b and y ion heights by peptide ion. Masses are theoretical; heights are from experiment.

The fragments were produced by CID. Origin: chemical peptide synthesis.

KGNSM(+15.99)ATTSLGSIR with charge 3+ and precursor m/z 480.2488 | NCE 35
150.587 1 b3 2+
175.119 1 y1
186.124 1 b2
188.121 1 y3 2+
267.621 1 b5 2+
273.174 3 y5 2+
288.203 2 y2
300.167 1 b3
303.139 1 b6 2+
316.690 5 y6 2+
353.663 5 b7 2+
367.214 5 y7 2+
375.235 7 y3
404.187 16 b8 2+
417.738 1 y8 2+
432.257 100 y4
447.703 13 b9 2+
453.256 2 y9 2+
504.245 66 b10 2+
532.756 9 b11 2+
534.234 1 b5
545.341 8 y5
570.290 1 y11 2+
576.272 3 b12 2+
605.271 2 b6
627.311 2 y12 2+
632.373 7 y6
655.822 1 y13 2+
706.319 2 b7
733.420 4 y7
807.367 4 b8
834.468 1 y8
894.399 4 b9
905.505 1 y9
1007.483 1 b10

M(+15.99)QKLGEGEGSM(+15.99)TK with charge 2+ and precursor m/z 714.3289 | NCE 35
248.160 6 y2
276.101 22 b2
352.176 1 b6 2+
363.160 5 y7 2+
395.196 4 y3
404.196 20 b3
445.208 2 b8 2+
456.192 7 y9 2+
482.228 15 y4
512.734 3 y10 2+
517.235 40 b10 2+
517.280 40 b4
539.249 29 y5
574.302 8 b5
576.782 46 y11 2+
590.752 10 b11 2+
641.276 20 b12 2+
668.292 15 y6
703.344 21 b6
725.313 48 y7
760.366 2 b7
854.356 15 y8
889.408 16 b8
911.378 100 y9
946.430 3 b9
1024.462 77 y10
1033.462 3 b10
1152.557 39 y11
1180.497 7 b11
1280.615 1 y12
1281.545 8 b12

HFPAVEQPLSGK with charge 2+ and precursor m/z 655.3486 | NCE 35
204.134 1 y2
285.135 33 b2
291.166 1 y3
341.171 1 b6 2+
379.706 1 y7 2+
382.187 1 b3
404.250 1 y4
405.201 1 b7 2+
429.240 1 y8 2+
453.224 1 b4
453.727 1 b8 2+
464.759 1 y9 2+
501.303 3 y5
510.269 1 b9 2+
513.285 3 y10 2+
552.293 1 b5
582.296 1 b11 2+
586.819 11 y11 2+
629.362 2 y6
681.336 2 b6
758.404 3 y7
809.394 2 b7
857.473 1 y8
906.447 1 b8
928.510 1 y9
1019.531 1 b9
1025.563 100 y10
1106.563 1 b10
1163.584 2 b11
1172.631 3 y11

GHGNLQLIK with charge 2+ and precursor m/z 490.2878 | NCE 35
147.113 5 y1
183.580 1 b4 2+
195.088 31 b2
252.109 5 b3
260.197 6 y2
304.151 1 b6 2+
360.693 4 b7 2+
364.737 1 y6 2+
366.152 4 b4
373.281 7 y3
417.235 3 b8 2+
461.777 14 y8 2+
479.236 4 b5
501.340 3 y4
607.295 6 b6
614.424 3 y5
720.379 18 b7
728.466 10 y6
785.488 100 y7
833.463 25 b8

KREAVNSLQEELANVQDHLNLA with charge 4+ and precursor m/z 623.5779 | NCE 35
195.455 1 b5 3+
203.139 21 y2
233.470 1 b6 3+
243.145 1 b4 2+
262.480 1 b7 3+
284.166 1 y5 2+
285.203 1 b2
292.679 1 b5 2+
300.175 2 b8 3+
317.182 3 y3
349.701 2 b6 2+
393.217 1 b7 2+
405.709 6 y7 2+
414.246 1 b3
428.890 14 b11 3+
430.266 4 y4
449.759 12 b8 2+
455.243 6 y8 2+
466.584 19 b12 3+
485.283 4 b4
490.263 23 b13 3+
512.265 11 y9 2+
513.788 17 b9 2+
528.278 36 b14 3+
547.783 7 y10 2+
567.325 9 y5
578.309 14 b10 2+
584.352 4 b5
603.987 19 b16 3+
604.325 19 y11 2+
642.831 57 b11 2+
682.352 21 y6
688.015 22 b18 3+
698.394 3 b6
699.373 58 b12 2+
733.368 2 y13 2+
734.891 47 b13 2+
763.724 11 b20 3+
785.426 2 b7
788.403 16 y21 3+
791.913 100 b14 2+
797.397 4 y14 2+
810.410 46 y7
841.447 21 b15 2+
897.455 1 y16 2+
898.510 1 b8
905.476 3 b16 2+
909.479 8 y8
954.477 1 y17 2+
962.990 2 b17 2+
1023.522 13 y9
1026.569 1 b9
1031.519 1 b18 2+
1039.529 1 y19 2+
1088.061 3 b19 2+
1094.559 2 y10
1145.083 8 b20 2+
1155.612 1 b10
1207.643 1 y11
1284.654 1 b11
1336.686 1 y12
1593.787 1 y14

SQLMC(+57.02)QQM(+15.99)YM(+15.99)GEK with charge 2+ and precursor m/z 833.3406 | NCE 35
276.155 2 y2
329.182 21 b3
333.177 17 y3
460.222 8 b4
480.212 10 y4
523.718 1 y8 2+
603.733 9 y9 2+
620.253 6 b5
643.276 19 y5
669.253 21 y10 2+
725.795 100 y11 2+
748.312 8 b6
789.825 3 y12 2+
790.311 20 y6
876.370 7 b7
918.370 22 y7
1023.406 9 b8
1046.428 21 y8
1186.469 7 b9
1206.459 62 y9
1333.504 19 b10
1337.499 37 y10
1390.526 2 b11
1450.583 16 y11
1519.568 16 b12

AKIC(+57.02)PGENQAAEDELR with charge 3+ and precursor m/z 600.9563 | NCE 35
175.119 3 y1
200.139 2 b2
209.126 1 y3 2+
237.131 1 b4 2+
288.203 6 y2
313.223 2 b3
314.168 2 b6 2+
331.161 1 y5 2+
366.680 5 y6 2+
378.689 1 b7 2+
402.198 22 y7 2+
417.246 7 y3
435.711 4 b8 2+
466.228 2 y8 2+
473.254 44 b4
499.740 51 b9 2+
523.249 13 y9 2+
532.273 20 y4
535.258 94 b10 2+
570.777 46 b11 2+
587.770 3 y10 2+
616.281 1 y11 2+
627.328 3 b6
635.298 15 b12 2+
661.315 52 y5
664.807 79 y12 2+
692.812 3 b13 2+
732.352 100 y6
744.823 10 y13 2+
756.371 12 b7
757.333 9 b14 2+
801.365 10 y14 2+
803.389 46 y7
813.875 10 b15 2+
870.414 7 b8
931.448 2 y8
998.472 6 b9
1045.491 1 y9
1069.510 2 b10
1140.547 1 b11
1231.555 1 y11

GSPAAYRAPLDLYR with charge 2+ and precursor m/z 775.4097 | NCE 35
242.114 1 b3
313.151 1 b4
338.182 3 y2
352.180 1 b7 2+
384.188 3 b5
424.237 2 y7 2+
436.225 1 b9 2+
451.266 75 y3
492.767 1 b10 2+
502.288 2 y8 2+
547.251 4 b6
550.280 3 b11 2+
566.293 2 y4
583.819 5 y9 2+
619.338 3 y10 2+
679.377 3 y5
688.354 3 b13 2+
703.352 21 b7
703.383 21 y12 2+
746.899 12 y13 2+
847.467 25 y7
871.442 1 b9
984.526 5 b10
1003.568 1 y8
1099.553 100 b11
1166.632 1 y9
1212.637 8 b12
1237.669 1 y10
1308.706 1 y11
1375.700 12 b13
1405.759 3 y12

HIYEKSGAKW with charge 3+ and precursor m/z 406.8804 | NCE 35
126.079 1 b2 2+
167.100 1 y2 2+
205.097 21 y1
207.610 1 b3 2+
231.129 1 y4 2+
251.150 42 b2
272.132 1 b4 2+
274.645 28 y5 2+
333.192 7 y2
336.179 12 b5 2+
338.692 17 y6 2+
379.695 20 b6 2+
414.214 12 b3
443.725 4 b8 2+
461.251 34 y4
484.745 47 y8 2+
507.772 100 b9 2+
541.287 29 y9 2+
543.256 47 b4
548.283 55 y5
671.351 26 b5
676.378 4 y6
758.383 1 b6
805.420 1 y7
815.405 1 b7
886.442 3 b8
968.484 1 y8

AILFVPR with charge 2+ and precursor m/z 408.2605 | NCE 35
175.119 1 y1
185.128 36 b2
259.658 1 y4 2+
272.172 6 y2
298.213 28 b3
316.200 52 y5 2+
371.240 22 y3
372.742 5 y6 2+
445.281 11 b4
518.309 58 y4
544.349 5 b5
631.393 100 y5
641.402 1 b6
744.477 1 y6

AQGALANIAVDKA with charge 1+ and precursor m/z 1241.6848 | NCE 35
432.245 3 y4
441.246 9 b5
503.282 20 y5
512.283 12 b6
616.366 20 y6
626.326 19 b7
730.409 43 y7
739.410 88 b8
801.446 47 y8
810.447 60 b9
909.515 100 b10
914.531 25 y9
985.568 19 y10
1024.542 91 b11
1042.589 88 y11
1152.637 63 b12
1170.648 28 y12

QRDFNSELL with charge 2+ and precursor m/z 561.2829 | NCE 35
245.186 23 y2
274.135 1 b4 2+
285.167 2 b2
331.156 1 b5 2+
374.229 2 y3
400.194 1 b3
439.194 26 b7 2+
461.261 3 y4
495.736 100 b8 2+
497.254 2 y8 2+
547.262 2 b4
575.304 1 y5
661.305 6 b5
722.372 1 y6
748.337 3 b6
837.399 2 y7
877.380 51 b7
990.464 6 b8
993.500 1 y8

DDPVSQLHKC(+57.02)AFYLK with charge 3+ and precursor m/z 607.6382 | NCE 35
212.134 1 y3 2+
231.061 5 b2
260.197 1 y2
321.186 1 y5 2+
328.114 2 b3
401.202 1 y6 2+
423.260 1 y3
427.182 1 b4
465.249 4 y7 2+
514.214 1 b5
533.779 3 y8 2+
590.321 8 y9 2+
626.293 1 b11 2+
641.366 1 y5
642.273 1 b6
654.350 3 y10 2+
697.866 47 y11 2+
699.827 2 b12 2+
747.400 21 y12 2+
755.357 2 b7
781.359 1 b13 2+
795.927 100 y13 2+
801.396 3 y6
837.901 4 b14 2+
853.440 1 y14 2+
892.416 1 b8
929.491 1 y7
1020.511 1 b9
1066.550 1 y8
1179.634 1 y9
1251.579 1 b11